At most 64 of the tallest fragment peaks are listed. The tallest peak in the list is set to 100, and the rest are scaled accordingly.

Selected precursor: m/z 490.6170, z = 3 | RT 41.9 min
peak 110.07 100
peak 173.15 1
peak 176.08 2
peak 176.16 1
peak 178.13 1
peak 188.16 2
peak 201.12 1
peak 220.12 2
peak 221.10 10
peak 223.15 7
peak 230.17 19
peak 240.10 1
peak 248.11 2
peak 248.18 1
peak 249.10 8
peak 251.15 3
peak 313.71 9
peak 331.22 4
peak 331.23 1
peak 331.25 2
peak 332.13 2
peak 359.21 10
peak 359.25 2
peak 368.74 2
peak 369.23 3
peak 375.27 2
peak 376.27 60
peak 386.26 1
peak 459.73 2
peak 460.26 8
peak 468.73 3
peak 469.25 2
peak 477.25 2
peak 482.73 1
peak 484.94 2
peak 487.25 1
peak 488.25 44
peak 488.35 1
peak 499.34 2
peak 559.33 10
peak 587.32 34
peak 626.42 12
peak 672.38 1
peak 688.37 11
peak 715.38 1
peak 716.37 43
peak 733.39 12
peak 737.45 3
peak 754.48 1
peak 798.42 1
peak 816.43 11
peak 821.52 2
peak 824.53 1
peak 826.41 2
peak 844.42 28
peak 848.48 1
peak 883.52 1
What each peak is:
- 376.27: y1 +K[TMT6plex]
- 626.42: y3 +HI
- 313.71: y3++
- 754.48: y4 +Q
- 883.52: y5 +E
- 359.21: b1 +[TMT6plex]-E
- 488.25: b2 +E
- 587.32: b3 +V
- 716.37: b4 +E
- 844.42: b5 +Q
- 359.25: y1-NH3
- 737.45: y4-NH3
- 369.23: y4-NH3++
- 826.41: b5-H2O
- 482.73: b6-NH3++
- 331.22: a1
- 460.26: a2
- 559.33: a3
- 688.37: a4
- 816.43: a5
- 484.94: prec-NH3+++
- 223.15: int. HI-CO
- 251.15: int. HI
- 110.07: imm(H)
- 230.17: intact tag
Sequences that fit:
1. [TMT6plex]-EEVEQHIK[TMT6plex] [near certain]
Theoretical neutral mass: 1468.8291 Da
Precursor mass error: +0.0 ppm
Matched intensity: 85%
Backbone bonds with an ion: 6 of 7
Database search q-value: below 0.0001
Observed mass: 1468.829 Da
Order taken from the database: H6-I7

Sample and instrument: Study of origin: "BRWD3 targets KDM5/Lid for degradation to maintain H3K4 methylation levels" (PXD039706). The sample derives from Drosophila melanogaster. Sample conditions: material: embryos; time: 18-24 h after egg laying; extract: anti-HA immunoprecipitation; mixed conditions: BRWD3-HA IP and Oregon-R control IP, 3 replicates each. For digestion, trypsin was used. The peptide ions were fragmented by HCD; the mass spectrometer was Orbitrap Fusion.